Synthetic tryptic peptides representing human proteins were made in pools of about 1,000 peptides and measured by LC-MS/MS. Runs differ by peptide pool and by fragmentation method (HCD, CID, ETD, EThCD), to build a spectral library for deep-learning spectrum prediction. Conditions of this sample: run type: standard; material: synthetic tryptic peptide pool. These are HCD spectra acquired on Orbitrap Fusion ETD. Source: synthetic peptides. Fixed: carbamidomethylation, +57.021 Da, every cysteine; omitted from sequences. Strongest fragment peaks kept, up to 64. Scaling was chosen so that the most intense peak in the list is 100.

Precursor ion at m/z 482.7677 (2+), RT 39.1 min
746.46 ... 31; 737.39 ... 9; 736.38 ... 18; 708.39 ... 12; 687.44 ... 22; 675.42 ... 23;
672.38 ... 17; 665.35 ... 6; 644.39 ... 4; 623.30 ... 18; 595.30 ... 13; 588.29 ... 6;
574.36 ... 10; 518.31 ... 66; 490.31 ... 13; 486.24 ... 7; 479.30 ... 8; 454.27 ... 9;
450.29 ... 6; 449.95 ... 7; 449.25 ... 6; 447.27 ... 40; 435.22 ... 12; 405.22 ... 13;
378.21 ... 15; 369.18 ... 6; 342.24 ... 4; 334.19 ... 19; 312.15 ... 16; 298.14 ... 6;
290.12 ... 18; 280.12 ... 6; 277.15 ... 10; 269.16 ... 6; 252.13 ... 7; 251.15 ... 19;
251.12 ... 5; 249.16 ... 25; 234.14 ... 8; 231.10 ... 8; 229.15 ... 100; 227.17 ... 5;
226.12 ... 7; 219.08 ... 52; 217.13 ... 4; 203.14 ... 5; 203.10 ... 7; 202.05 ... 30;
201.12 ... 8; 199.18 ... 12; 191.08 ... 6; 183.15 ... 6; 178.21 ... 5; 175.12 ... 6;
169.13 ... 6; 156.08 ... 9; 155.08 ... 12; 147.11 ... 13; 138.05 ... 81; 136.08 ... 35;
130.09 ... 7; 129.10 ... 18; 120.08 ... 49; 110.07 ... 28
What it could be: {"AM[Oxidation]APVHLPL": 0.99}
Modifications: oxidation on M2
Elemental formula: C44H73N11O11S
Theoretical neutral mass: 963.5212 Da
Precursor mass error: -0.3 ppm
Matched intensity: 44%
Neutral mass: 963.521 Da
Cleavage: one end was not made by the enzyme
Assignments: y2 (229.15); y3 (342.24); y4 (479.30); y6 (675.42); y7 (746.46); b2 (219.08); b3 (290.12); b5 (486.24); b6 (623.30); b6^2 (312.15); b7 (736.38); b2-CH4SO (155.08); b3-CH4SO (226.12); b7-CH4SO (672.38); a2 (191.08); a6 (595.30); a7 (708.39); internal-PVH (334.19); internal-APVH (405.22); internal-PVHL (447.27); H immonium (110.07); b7 M+1 (737.39)